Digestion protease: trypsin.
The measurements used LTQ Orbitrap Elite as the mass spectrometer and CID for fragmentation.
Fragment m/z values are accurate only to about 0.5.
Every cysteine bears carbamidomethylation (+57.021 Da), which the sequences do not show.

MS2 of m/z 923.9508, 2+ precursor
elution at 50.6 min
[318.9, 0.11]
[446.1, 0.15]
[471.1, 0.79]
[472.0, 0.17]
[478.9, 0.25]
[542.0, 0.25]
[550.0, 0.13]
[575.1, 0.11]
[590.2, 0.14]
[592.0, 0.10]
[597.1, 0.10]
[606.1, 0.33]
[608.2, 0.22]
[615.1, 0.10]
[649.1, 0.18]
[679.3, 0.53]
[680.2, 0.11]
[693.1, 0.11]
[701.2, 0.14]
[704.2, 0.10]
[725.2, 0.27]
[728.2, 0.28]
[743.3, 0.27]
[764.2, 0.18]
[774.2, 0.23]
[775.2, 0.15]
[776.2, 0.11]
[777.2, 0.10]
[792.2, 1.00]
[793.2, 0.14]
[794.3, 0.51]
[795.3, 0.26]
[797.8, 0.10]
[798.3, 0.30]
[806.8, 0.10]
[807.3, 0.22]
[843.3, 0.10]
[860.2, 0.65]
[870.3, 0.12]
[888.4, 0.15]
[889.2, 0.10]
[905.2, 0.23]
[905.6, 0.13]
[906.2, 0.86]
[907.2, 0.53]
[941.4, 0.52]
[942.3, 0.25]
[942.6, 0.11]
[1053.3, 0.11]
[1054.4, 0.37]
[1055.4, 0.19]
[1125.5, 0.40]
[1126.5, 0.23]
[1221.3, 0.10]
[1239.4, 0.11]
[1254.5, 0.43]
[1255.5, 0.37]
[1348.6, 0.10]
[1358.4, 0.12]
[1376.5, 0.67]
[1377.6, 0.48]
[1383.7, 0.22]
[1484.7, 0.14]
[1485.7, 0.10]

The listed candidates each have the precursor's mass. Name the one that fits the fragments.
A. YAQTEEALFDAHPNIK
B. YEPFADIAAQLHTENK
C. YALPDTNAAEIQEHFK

A fits best. Compare the matched b and y ions: 17 for A, 6 for B and 3 for C.

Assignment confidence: 0.99
Ion assignments: [(446.1, "b4-H2O"), (471.1, "y4"), (472.0, "y4 iso1"), (575.1, "b5-H2O"), (590.2, "y5-H2O"), (608.2, "y5"), (679.3, "y6"), (680.2, "y6 iso1"), (704.2, "b6-H2O"), (793.2, "b7"), (794.3, "y7"), (795.3, "y7 iso1"), (806.8, "y14^2"), (888.4, "b8-H2O"), (889.2, "b8-H2O iso1"), (906.2, "b8"), (907.2, "b8 iso1"), (941.4, "y8"), (942.3, "y8 iso1"), (1053.3, "b9"), (1054.4, "y9"), (1055.4, "y9 iso1"), (1125.5, "y10"), (1126.5, "y10 iso1"), (1239.4, "b11"), (1254.5, "y11"), (1255.5, "y11 iso1"), (1348.6, "a12"), (1376.5, "b12"), (1377.6, "b12 iso1"), (1383.7, "y12"), (1484.7, "y13"), (1485.7, "y13 iso1")]